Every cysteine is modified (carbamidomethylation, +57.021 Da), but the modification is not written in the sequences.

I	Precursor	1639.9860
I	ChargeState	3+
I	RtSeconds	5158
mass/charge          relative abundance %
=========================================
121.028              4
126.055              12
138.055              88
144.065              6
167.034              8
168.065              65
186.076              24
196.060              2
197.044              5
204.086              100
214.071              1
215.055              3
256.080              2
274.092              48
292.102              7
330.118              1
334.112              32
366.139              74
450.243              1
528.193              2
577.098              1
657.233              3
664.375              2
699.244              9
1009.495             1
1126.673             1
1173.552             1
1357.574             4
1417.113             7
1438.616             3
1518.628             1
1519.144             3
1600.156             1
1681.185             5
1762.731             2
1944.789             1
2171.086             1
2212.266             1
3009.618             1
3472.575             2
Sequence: not identified
Neutral mass: 4916.936 Da

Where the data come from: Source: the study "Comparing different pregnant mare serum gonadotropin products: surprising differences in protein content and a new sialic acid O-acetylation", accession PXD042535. The sample was obtained from Equus caballus. Sample conditions: material: pregnant mare serum gonadotropin product; product: company D. The protease here was trypsin. Instrument for these spectra: Q Exactive.